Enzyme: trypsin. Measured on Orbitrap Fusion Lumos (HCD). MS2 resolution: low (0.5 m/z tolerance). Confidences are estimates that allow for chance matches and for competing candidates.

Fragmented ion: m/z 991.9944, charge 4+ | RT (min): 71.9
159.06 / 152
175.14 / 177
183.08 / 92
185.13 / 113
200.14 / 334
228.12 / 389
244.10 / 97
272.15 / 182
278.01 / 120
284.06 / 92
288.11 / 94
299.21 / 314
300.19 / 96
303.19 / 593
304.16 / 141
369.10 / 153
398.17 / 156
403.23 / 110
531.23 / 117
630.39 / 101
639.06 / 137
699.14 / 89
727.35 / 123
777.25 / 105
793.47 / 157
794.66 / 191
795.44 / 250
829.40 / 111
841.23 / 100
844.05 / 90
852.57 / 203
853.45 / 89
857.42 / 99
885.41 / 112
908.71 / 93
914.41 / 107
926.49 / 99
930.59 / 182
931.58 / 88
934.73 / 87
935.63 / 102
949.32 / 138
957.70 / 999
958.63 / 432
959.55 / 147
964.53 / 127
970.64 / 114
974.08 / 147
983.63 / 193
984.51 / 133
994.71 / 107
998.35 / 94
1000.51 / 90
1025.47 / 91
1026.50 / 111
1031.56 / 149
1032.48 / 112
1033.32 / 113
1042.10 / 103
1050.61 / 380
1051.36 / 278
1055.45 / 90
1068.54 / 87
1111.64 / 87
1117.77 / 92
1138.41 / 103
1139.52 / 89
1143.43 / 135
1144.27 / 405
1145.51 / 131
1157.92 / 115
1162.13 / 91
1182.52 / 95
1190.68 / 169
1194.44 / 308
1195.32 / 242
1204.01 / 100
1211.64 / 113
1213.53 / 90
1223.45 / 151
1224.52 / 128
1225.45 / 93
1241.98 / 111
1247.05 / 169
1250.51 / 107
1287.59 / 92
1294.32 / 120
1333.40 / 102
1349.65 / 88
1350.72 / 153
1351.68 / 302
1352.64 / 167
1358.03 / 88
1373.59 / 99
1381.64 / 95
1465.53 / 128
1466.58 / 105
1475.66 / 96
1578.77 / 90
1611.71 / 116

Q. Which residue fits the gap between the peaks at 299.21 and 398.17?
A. The residue mass of valine (V) is 99.07, which matches the gap of 98.96.

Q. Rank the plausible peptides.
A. NLAVTDIKAESC(+57.02)YLTWDAPLDNGGSEITHYVIDKR
Chance of being right: 0.99

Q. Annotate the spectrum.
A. imm. W = 159.06 | y_1 = 175.14 | a_2 = 200.14 | b_2 = 228.12 | b_3 = 299.21 | y_2 = 303.19 | b_4 = 398.17 | y_4 = 531.23 | y_5 = 630.39 | b_7 = 727.35 | y_6 = 793.47 | y_15^2 = 852.57 | b_9 = 926.49 | y_7 = 930.59 | y_7+i = 931.58 | y_17^2 = 957.70 | b_18^2 = 1026.50 | y_8 = 1031.56 | y_8+i = 1032.48 | y_19^2 = 1050.61 | y_21^2 = 1194.44 | b_14 = 1578.77

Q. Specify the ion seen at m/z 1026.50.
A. The peak at m/z 1026.50 comes from b_18^2, that is, the first 18 residues (NLAVTDIKAESCYLTWDA), charge 2+.

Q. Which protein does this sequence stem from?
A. Titin (TTN, Q8WZ42), residues 16430 to 16464.